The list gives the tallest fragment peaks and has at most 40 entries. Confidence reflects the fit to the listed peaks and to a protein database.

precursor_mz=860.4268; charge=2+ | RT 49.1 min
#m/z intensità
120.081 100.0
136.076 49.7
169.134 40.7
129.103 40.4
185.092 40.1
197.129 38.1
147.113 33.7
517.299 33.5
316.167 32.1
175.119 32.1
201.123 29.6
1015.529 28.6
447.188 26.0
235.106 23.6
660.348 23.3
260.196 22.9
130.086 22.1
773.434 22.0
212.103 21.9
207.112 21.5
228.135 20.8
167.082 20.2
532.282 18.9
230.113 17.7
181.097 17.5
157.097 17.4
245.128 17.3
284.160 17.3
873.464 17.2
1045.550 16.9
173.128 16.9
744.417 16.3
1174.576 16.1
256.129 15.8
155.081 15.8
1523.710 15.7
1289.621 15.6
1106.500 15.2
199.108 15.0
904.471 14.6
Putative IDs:
#1 VPSFDETAENIGAELK 99%
Formula: C75H118N18O28; Calculated mass: 1718.8363 Da; Matched intensity: 46%; Bond coverage: 10 of 15; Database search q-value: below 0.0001; Neutral mass: 1718.839 Da; Order not fixed by the main ion series: V1-P2, T7-A8, N10-I11, G12-E14
Peaks accounted for: immonium F at 120.081, a2+ at 169.134, y1-H2O+ at 129.103, b2+ at 197.129, y1+ at 147.113, y5+ at 517.299, int PSFD at 447.188, y2+ at 260.196, y1-NH3+ at 130.086, b3+ at 284.160, y8+ at 873.464, y10+ at 1045.550, y7+ at 744.417, y11+ at 1174.576, y14+ at 1523.710, y12+ at 1289.621

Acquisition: Organism: Felis catus. Sample conditions: material: brain tissue; health: healthy. Digest: trypsin. Spectra were acquired by HCD fragmentation; the instrument was Q Exactive HF.